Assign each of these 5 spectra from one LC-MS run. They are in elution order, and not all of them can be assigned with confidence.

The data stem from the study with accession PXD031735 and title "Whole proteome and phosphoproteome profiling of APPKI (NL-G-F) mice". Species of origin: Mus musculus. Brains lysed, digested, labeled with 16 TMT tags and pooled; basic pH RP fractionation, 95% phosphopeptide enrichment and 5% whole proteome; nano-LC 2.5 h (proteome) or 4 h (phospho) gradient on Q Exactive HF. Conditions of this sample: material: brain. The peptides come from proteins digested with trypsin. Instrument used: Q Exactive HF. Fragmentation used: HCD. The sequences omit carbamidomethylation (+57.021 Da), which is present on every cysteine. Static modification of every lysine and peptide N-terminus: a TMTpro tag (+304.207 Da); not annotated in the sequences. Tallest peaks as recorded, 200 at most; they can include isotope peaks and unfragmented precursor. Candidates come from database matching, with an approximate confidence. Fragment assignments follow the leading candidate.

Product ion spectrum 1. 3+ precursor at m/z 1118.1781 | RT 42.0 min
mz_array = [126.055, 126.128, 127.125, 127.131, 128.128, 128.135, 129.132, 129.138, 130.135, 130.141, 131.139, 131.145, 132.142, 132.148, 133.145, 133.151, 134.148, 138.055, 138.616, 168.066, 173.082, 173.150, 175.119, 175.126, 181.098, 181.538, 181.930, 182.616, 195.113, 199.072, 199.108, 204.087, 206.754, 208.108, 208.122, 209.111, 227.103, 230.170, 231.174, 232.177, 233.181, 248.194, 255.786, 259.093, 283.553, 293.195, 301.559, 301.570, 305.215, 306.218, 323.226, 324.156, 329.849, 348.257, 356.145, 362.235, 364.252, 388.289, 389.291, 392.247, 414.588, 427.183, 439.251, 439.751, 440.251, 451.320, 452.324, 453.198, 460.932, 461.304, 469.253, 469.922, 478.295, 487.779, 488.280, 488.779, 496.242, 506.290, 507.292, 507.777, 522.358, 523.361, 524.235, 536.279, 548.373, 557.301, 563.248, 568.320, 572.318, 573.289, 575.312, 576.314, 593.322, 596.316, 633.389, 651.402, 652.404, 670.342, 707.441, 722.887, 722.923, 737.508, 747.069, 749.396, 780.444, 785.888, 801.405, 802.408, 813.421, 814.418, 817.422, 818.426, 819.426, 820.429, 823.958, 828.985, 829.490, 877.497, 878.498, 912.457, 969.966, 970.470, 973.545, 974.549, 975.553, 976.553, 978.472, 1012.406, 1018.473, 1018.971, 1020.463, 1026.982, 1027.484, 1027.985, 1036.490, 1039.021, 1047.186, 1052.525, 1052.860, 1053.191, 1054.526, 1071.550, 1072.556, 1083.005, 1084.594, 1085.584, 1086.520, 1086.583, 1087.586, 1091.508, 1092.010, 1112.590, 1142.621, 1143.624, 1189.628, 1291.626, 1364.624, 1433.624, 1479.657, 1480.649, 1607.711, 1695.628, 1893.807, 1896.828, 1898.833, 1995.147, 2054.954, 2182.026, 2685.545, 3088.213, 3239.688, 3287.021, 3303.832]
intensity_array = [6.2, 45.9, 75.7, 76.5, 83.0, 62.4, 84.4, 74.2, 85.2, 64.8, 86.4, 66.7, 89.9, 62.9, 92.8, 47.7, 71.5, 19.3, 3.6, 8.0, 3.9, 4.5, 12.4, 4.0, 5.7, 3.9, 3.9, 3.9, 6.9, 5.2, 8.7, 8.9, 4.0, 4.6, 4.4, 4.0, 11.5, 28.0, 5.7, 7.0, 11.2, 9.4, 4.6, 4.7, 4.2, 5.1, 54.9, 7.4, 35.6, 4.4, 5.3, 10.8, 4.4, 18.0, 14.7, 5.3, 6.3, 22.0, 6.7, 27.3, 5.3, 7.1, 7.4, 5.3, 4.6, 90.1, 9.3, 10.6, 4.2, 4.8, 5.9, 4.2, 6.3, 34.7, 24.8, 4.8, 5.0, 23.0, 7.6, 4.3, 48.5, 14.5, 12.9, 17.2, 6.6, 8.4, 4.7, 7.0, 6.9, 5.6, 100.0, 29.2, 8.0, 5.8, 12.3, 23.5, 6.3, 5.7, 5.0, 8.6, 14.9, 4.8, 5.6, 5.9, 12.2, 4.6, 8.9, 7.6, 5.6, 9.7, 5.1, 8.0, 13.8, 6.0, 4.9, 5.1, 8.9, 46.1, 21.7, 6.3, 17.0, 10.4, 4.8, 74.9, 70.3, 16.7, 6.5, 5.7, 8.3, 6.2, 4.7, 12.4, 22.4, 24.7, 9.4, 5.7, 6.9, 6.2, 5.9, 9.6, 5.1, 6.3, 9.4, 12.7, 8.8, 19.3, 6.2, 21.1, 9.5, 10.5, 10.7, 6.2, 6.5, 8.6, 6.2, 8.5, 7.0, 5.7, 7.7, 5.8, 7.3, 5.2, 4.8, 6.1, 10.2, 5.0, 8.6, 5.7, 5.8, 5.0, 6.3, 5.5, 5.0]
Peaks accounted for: tag reporter (126.13), tag reporter (127.13), tag reporter (127.13), tag reporter (128.13), tag reporter (128.14), tag reporter (129.13), tag reporter (129.14), tag reporter (130.14), tag reporter (130.14), tag reporter (131.14), tag reporter (131.15), tag reporter (132.14), tag reporter (132.15), tag reporter (133.15), tag reporter (133.15), tag reporter (134.15), int PT-H2O (181.10), int PP (195.11), int PT (199.11), int PE (227.10), int EE (259.09), tag ion (305.22), tag ion isotope (306.22), int PPE (324.16), int PEE (356.15), a1 (364.25), b1 (392.25), int PEEA (427.18), y5++ (439.25), y5++ isotope (439.75), y5++ 2nd isotope (440.25), y1 (451.32), y1 isotope (452.32), int PPEE (453.20), a2 (478.30), y6++ (487.78), y6++ isotope (488.28), y6++ 2nd isotope (488.78), b2 (506.29), b2 isotope (507.29), y2 (522.36), y2 isotope (523.36), int PPEEA (524.24), b7-H3PO4++ (536.28), b3-H3PO4 (575.31), b3-H3PO4 isotope (576.31), int PENRV (596.32), y3-H2O (633.39), y3 (651.40), y3 isotope (652.40), y4 (780.44), b5-H3PO4 (801.41), b5-H3PO4 isotope (802.41), y5 (877.50), y5 isotope (878.50), y6 (974.55), y6 isotope (975.55), y6 2nd isotope (976.55), b7-H3PO4 (1071.55), b7-H3PO4 isotope (1072.56), y7-H2O (1084.59), y7-NH3 (1085.58), y7-NH3 isotope (1086.58), y7-NH3 2nd isotope (1087.59), y16++ (1091.51), y16++ isotope (1092.01)
Top candidate: SNS[Phospho]PENRVPTQQS[Phospho]EDDQPPEEAK picked at isotope +2
Est. probability: 0.55
Lower-ranked matches: SNS[Phospho]PENRVPT[Phospho]QQSEDDQPPEEAK picked at isotope +2 (0.40)
The doubt is over which residue is modified.
Protein's organism: Mus musculus

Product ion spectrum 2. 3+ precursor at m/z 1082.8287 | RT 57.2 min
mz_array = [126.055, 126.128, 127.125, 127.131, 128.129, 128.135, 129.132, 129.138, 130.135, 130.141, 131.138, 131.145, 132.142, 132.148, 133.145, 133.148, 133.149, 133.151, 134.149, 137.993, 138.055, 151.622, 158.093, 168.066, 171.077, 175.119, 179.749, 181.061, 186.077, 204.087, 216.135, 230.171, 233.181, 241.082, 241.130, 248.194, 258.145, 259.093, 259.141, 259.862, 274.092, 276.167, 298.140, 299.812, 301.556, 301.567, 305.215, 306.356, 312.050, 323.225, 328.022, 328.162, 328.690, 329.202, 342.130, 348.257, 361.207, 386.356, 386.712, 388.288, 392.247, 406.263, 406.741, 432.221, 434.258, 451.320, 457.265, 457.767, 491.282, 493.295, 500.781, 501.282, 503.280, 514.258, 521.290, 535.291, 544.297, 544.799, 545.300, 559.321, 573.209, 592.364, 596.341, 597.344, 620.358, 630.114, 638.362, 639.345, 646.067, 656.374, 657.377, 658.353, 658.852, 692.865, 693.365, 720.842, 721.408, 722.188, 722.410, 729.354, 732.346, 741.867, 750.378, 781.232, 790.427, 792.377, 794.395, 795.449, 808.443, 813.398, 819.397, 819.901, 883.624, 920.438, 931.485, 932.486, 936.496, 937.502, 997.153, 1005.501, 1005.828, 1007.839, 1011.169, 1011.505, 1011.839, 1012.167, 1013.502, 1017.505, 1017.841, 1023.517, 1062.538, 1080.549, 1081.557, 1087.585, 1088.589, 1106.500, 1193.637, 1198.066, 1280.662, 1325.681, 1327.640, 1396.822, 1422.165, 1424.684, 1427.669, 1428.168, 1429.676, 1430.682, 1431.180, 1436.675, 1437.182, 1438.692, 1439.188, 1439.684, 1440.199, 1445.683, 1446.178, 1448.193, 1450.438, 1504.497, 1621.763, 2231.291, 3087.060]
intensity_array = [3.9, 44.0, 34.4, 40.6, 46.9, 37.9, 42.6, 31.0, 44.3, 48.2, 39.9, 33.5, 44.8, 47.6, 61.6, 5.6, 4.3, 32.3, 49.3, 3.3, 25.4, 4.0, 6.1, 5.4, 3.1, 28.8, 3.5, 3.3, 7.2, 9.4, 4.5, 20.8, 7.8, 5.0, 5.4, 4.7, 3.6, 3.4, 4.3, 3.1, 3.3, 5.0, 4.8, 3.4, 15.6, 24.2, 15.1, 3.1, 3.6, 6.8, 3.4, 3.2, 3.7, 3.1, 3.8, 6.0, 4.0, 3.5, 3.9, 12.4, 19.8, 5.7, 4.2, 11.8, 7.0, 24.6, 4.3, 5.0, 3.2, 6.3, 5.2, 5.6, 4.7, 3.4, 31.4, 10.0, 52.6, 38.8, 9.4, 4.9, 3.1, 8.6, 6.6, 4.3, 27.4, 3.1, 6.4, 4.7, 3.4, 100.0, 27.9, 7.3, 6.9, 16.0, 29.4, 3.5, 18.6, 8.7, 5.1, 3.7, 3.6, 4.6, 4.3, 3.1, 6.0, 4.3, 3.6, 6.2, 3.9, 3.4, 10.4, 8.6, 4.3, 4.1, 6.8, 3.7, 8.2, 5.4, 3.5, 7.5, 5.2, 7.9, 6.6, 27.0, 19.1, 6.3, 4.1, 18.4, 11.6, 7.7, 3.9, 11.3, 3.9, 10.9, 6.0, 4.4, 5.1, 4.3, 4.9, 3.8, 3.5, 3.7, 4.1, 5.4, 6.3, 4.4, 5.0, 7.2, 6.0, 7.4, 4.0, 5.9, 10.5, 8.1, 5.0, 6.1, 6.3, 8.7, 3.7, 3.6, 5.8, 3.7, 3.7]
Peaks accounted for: tag reporter (126.13), tag reporter (127.13), tag reporter (127.13), tag reporter (128.13), tag reporter (128.14), tag reporter (129.13), tag reporter (129.14), tag reporter (130.14), tag reporter (130.14), tag reporter (131.14), tag reporter (131.15), tag reporter (132.14), tag reporter (132.15), tag reporter (133.15), tag reporter (133.15), tag reporter (133.15), tag reporter (133.15), tag reporter (134.15), y1-NH3 (158.09), y1 (175.12), int SGL (258.15), y2-NH3 (259.14), y2 (276.17), tag ion (305.22), y6++ (328.69), b1 (392.25), y7++ (406.74), int SSTR (432.22), y8++ (457.27), y8++ isotope (457.77), a2 (493.30), y9++ (500.78), y9++ isotope (501.28), b2-H2O (503.28), b2 (521.29), y10-H2O++ (535.29), y10++ (544.30), y10++ isotope (544.80), y10++ 2nd isotope (545.30), y5 (559.32), a3 (592.36), b3 (620.36), y6-H2O (638.36), y6-NH3 (639.35), y6 (656.37), y6 isotope (657.38), y12++ (658.35), y12++ isotope (658.85), y13-H3PO4++ (692.87), y13-H3PO4++ isotope (693.37), b4 (721.41), b4 isotope (722.41), y14-H3PO4++ (750.38), b5-H2O (790.43), y7-NH3 (795.45), b5 (808.44), b6 (936.50), b6 isotope (937.50), b8-H2O (1062.54), b8 (1080.55), b8 isotope (1081.56), y10 (1087.59), y10 isotope (1088.59), y21-H3PO4++ (1106.50), b9 (1193.64), b10 (1280.66), b25-H3PO4++ (1436.68), b25-H3PO4++ isotope (1437.18)
Top candidate: SEVTSQSGLSNSS[Phospho]DS[Phospho]LDSSTRPPSVTR picked at isotope +1
Est. probability: 0.55
Lower-ranked matches: SEVTSQSGLSNS[Phospho]SDS[Phospho]LDSSTRPPSVTR picked at isotope +1 (0.35); SEVTSQSGLS[Phospho]NSSDS[Phospho]LDSSTRPPSVTR picked at isotope +1 (0.05)
The doubt is over which residue is modified.
Protein's organism: Mus musculus

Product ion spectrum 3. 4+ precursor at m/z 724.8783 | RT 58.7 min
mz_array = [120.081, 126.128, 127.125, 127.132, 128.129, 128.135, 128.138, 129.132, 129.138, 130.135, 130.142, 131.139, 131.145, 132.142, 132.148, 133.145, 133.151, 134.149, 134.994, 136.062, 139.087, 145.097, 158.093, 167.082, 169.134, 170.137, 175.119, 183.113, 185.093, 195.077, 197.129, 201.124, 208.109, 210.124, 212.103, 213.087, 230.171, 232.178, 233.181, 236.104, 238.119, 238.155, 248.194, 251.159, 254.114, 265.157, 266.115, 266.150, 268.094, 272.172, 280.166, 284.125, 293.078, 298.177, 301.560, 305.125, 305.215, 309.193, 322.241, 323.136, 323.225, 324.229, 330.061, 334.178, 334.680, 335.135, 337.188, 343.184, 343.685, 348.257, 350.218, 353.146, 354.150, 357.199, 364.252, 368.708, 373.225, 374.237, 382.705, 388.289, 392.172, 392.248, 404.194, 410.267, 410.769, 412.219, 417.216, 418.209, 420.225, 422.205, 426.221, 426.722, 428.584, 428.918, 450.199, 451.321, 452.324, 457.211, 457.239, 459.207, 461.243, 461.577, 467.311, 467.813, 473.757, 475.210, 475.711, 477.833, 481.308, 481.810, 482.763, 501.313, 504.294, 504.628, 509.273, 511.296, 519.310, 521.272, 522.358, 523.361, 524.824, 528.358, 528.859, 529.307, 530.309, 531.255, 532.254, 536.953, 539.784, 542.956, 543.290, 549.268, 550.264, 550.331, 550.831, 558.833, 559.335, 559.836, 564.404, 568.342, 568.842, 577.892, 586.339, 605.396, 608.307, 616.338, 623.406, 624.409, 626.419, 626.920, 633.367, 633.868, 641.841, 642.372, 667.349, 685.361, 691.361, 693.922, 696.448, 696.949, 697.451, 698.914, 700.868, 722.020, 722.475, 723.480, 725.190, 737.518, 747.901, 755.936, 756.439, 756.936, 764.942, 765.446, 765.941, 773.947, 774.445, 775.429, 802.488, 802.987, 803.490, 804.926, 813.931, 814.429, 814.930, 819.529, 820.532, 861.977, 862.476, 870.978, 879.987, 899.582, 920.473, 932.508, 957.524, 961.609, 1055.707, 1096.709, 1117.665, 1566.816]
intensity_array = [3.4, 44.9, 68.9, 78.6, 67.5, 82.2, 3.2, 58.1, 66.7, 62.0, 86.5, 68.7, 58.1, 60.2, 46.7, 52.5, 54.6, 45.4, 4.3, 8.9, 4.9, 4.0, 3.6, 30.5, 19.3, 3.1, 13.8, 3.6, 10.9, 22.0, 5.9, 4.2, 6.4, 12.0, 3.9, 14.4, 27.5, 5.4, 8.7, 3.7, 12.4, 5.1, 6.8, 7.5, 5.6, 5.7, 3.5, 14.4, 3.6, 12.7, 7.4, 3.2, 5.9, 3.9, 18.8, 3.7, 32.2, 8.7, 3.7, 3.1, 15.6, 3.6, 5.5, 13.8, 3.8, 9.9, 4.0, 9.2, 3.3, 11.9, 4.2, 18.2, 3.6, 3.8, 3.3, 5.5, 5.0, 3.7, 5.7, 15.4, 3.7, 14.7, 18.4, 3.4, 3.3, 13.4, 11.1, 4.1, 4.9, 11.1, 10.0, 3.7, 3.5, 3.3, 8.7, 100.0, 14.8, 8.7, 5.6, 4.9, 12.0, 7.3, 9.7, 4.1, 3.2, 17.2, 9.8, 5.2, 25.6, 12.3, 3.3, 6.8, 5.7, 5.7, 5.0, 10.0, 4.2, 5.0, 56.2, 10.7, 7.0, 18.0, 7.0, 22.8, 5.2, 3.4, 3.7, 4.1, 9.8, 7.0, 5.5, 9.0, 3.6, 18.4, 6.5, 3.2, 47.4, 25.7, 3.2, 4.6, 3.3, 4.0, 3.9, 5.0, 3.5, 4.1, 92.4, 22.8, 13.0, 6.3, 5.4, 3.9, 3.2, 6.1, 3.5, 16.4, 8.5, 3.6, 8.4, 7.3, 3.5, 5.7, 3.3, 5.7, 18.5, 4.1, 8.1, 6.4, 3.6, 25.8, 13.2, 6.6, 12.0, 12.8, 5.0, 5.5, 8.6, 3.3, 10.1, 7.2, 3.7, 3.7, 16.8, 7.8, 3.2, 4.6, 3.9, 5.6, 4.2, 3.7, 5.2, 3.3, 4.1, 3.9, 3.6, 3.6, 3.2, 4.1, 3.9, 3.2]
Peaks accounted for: tag reporter (126.13), tag reporter (127.13), tag reporter (127.13), tag reporter (128.13), tag reporter (128.14), tag reporter (128.14), tag reporter (129.13), tag reporter (129.14), tag reporter (130.14), tag reporter (130.14), tag reporter (131.14), tag reporter (131.15), tag reporter (132.14), tag reporter (132.15), tag reporter (133.15), tag reporter (133.15), tag reporter (134.15), int PSL-H2O (280.17), int PDA (284.13), int PSL (298.18), tag ion (305.22), b4+++ (350.22), y5++ (410.27), y5++ isotope (410.77), int PSLN (412.22), y1 (451.32), y1 isotope (452.32), b3++ (481.31), b3++ isotope (481.81), int PSLNP (509.27), y2 (522.36), y2 isotope (523.36), b4++ (524.82), b9+++ (542.96), b9+++ isotope (543.29), b5-H3PO4++ (559.34), b5-H3PO4++ isotope (559.84), y9-H3PO4++ (586.34), y3-H2O (605.40), y3 (623.41), y3 isotope (624.41), b7-H2O++ (691.36), y4 (722.48), y4 isotope (723.48), b1 (737.52), b8-H2O++ (747.90), b9-H3PO4++ (764.94), b9-H3PO4++ isotope (765.45), b9-H3PO4++ 2nd isotope (765.94), b9-H2O++ (804.93), b9++ (813.93), b9++ isotope (814.43), b9++ 2nd isotope (814.93), y5 (819.53), y5 isotope (820.53), b11-H3PO4++ (870.98), b3 (961.61), b5-H3PO4 (1117.67)
Top candidate: KSHSS[Phospho]PSLNPDAS[Phospho]PVTAK picked at isotope +1
Est. probability: 0.80
Lower-ranked matches: KSHSSPS[Phospho]LNPDAS[Phospho]PVTAK picked at isotope +1 (0.10)
The doubt is over which residue is modified.
Protein's organism: Mus musculus

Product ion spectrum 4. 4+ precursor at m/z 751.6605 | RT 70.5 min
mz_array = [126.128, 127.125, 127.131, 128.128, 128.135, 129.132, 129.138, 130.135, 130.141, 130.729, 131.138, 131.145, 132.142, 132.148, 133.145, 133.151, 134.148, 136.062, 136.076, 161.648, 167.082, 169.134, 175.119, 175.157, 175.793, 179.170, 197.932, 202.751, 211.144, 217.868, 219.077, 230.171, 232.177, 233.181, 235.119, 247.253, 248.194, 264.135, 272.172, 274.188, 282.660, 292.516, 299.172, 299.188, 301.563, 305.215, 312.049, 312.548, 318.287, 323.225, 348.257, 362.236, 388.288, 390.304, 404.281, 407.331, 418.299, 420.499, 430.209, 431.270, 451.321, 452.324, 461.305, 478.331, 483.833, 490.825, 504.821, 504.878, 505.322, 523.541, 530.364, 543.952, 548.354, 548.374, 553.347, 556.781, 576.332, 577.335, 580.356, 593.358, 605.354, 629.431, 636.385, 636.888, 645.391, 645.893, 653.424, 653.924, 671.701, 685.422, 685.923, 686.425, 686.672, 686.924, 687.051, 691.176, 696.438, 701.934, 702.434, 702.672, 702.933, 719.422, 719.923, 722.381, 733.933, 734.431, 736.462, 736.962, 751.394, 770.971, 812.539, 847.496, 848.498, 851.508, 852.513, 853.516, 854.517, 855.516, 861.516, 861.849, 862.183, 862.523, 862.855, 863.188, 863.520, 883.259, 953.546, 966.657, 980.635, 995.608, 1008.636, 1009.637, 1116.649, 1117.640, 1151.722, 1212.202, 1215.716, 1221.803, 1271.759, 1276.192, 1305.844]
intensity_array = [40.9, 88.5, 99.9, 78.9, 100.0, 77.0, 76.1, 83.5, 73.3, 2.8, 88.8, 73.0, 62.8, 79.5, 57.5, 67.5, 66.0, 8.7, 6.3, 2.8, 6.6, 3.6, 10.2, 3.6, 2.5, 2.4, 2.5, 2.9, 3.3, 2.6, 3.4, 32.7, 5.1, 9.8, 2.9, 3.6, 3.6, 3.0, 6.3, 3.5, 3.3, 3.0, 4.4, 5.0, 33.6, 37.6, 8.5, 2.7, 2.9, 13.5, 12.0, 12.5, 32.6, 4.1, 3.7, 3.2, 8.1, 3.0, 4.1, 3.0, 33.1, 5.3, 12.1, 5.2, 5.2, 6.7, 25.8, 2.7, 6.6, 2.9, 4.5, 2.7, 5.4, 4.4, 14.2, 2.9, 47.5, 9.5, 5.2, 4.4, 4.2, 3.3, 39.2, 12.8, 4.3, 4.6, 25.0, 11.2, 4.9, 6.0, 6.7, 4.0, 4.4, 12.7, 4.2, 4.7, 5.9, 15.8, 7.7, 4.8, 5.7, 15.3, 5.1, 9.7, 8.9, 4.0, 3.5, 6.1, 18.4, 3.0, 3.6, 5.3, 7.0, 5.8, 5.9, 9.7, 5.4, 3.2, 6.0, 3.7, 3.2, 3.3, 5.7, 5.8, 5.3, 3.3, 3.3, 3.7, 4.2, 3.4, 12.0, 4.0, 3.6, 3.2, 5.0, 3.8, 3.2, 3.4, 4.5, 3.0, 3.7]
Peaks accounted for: tag reporter (126.13), tag reporter (127.13), tag reporter (127.13), tag reporter (128.13), tag reporter (128.14), tag reporter (129.13), tag reporter (129.14), tag reporter (130.14), tag reporter (130.14), tag reporter (131.14), tag reporter (131.15), tag reporter (132.14), tag reporter (132.15), tag reporter (133.15), tag reporter (133.15), tag reporter (134.15), tag ion (305.22), b1 (362.24), y1 (451.32), y1 isotope (452.32), b2 (461.31), b4++ (504.82), b4++ isotope (505.32), y4-CH4SO++ (548.35), b5++ (553.35), b3 (576.33), b3 isotope (577.34), y4++ (580.36), b6-NH3++ (593.36), b7-H3PO4++ (636.39), b7-H3PO4++ isotope (636.89), int DKP (645.39), y6-CH4SO++ (653.42), y6-CH4SO++ isotope (653.92), y6++ (685.42), y6++ isotope (685.92), y6++ 2nd isotope (686.43), y3-CH4SO (966.66), a4 (980.64), b4 (1008.64), b4 isotope (1009.64), b7-H3PO4 (1271.76), y6-CH4SO (1305.84)
Top candidate: GVDKPPS[Phospho]PS[Phospho]PIEM[Oxidation]KK picked at isotope +1
Est. probability: 0.99
Lower-ranked matches: none
Calculated mass: 3001.6107 Da; Matched intensity: 73%; Protein's organism: Mus musculus

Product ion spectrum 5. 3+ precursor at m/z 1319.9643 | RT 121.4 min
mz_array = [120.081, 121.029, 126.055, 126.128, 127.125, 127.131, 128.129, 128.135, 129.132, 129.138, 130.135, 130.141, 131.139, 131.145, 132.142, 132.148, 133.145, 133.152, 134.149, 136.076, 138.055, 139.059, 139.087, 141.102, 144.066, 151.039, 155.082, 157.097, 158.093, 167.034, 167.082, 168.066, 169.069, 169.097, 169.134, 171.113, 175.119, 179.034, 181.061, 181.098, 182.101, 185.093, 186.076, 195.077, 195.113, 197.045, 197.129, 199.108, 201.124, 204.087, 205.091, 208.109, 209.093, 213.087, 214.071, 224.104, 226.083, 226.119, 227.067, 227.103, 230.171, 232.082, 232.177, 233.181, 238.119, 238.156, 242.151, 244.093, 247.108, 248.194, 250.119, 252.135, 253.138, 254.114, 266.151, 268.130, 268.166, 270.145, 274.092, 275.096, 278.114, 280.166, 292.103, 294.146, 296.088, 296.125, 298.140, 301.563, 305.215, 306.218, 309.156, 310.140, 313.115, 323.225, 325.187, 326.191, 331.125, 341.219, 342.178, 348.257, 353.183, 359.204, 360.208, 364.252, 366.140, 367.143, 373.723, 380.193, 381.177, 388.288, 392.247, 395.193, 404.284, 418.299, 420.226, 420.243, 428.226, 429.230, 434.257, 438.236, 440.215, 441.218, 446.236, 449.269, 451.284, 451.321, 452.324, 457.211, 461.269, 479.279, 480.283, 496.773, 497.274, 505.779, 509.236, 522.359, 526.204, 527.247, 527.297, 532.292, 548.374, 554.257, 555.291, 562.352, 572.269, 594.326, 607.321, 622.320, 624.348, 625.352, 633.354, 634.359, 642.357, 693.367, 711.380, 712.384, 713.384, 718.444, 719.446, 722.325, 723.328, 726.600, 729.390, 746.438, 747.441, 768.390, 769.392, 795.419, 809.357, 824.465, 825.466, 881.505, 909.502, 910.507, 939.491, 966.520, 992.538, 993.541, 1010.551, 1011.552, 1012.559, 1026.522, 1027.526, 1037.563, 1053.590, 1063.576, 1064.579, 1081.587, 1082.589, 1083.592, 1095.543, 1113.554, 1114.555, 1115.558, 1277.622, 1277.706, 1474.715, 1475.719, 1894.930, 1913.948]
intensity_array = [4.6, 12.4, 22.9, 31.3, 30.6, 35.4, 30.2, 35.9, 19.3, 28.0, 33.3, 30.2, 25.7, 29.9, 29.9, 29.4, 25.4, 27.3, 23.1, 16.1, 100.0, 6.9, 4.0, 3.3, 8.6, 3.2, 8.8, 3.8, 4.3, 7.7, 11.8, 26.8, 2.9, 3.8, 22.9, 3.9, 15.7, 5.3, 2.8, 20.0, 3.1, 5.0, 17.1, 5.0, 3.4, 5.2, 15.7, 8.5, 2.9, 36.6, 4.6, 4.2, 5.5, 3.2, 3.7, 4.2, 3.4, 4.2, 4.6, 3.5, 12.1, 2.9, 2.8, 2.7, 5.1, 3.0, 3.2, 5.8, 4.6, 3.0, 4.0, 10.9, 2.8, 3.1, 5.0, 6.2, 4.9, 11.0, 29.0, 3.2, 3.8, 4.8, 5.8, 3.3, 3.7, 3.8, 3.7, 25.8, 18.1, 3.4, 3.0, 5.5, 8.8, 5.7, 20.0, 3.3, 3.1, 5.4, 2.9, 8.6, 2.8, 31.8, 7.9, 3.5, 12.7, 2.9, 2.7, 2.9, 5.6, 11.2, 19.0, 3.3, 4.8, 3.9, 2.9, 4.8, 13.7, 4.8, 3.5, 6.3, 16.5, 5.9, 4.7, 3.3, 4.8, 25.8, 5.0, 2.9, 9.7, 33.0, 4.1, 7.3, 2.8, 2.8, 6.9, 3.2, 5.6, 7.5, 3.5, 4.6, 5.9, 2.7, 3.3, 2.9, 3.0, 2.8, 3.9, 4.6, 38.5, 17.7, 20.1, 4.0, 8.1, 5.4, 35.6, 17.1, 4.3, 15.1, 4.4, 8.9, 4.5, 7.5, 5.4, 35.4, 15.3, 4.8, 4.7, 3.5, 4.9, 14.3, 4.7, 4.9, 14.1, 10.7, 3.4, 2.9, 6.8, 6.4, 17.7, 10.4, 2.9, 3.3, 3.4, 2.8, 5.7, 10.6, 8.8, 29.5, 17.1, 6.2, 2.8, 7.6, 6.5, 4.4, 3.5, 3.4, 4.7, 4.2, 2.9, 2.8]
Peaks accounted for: tag reporter (126.13), tag reporter (127.13), tag reporter (127.13), tag reporter (128.13), tag reporter (128.14), tag reporter (129.13), tag reporter (129.14), tag reporter (130.14), tag reporter (130.14), tag reporter (131.14), tag reporter (131.15), tag reporter (132.14), tag reporter (132.15), tag reporter (133.15), tag reporter (133.15), tag reporter (134.15), Imm-Y (136.08), y1-NH3 (158.09), y1 (175.12), int TAP-H2O (252.14), int TAP-H2O isotope (253.14), int PGL (268.17), int TAP (270.15), tag ion (305.22), tag ion isotope (306.22), int QDS-H2O (313.12), int PVQ (325.19), int PVQ isotope (326.19), int QDS (331.13), y3-NH3 (342.18), y3 (359.20), y3 isotope (360.21), a1 (364.25), b1 (392.25), y4-H3PO4 (428.23), y4-H3PO4 isotope (429.23), int PVQD (440.22), int PVQD isotope (441.22), a2 (451.28), b2-H2O (461.27), b2 (479.28), b2 isotope (480.28), y4 (526.20), int PVQDS (527.25), y5-H3PO4 (527.30), y6-H3PO4 (624.35), y6-H3PO4 isotope (625.35), b4 (633.35), b4 isotope (634.36), y7-H3PO4 (711.38), y7-H3PO4 isotope (712.38), y7-H3PO4 2nd isotope (713.38), a5 (718.44), a5 isotope (719.45), y6 (722.33), y6 isotope (723.33), b5 (746.44), b5 isotope (747.44), y7 (809.36), y8-H3PO4 (824.47), y8-H3PO4 isotope (825.47), a6 (881.51), b6 (909.50), b6 isotope (910.51), y9-H3PO4 (939.49), b7-H2O (992.54), b7-H2O isotope (993.54), b7 (1010.55), b7 isotope (1011.55), b7 2nd isotope (1012.56), y10-H3PO4 (1026.52), y10-H3PO4 isotope (1027.53), a8 (1053.59), b8-H2O (1063.58), b8-H2O isotope (1064.58), b8 (1081.59), b8 isotope (1082.59), b8 2nd isotope (1083.59), y11-H3PO4 (1113.55), y11-H3PO4 isotope (1114.56), y11-H3PO4 2nd isotope (1115.56), b10 (1277.71), y14-H3PO4 (1474.72), y14-H3PO4 isotope (1475.72)
Top candidate: SSPGLYTAPVQDSLQPTAVS[Phospho]PTYSSDISPVS[Phospho]PSR picked at isotope +2
Est. probability: 0.65
Lower-ranked matches: SSPGLYTAPVQDS[Phospho]LQPTAVSPTYSSDISPVS[Phospho]PSR picked at isotope +2 (0.10); SSPGLYTAPVQDSLQPT[Phospho]AVSPTYSSDISPVS[Phospho]PSR picked at isotope +2 (0.05); something unlisted (0.20)
The doubt is over which residue is modified.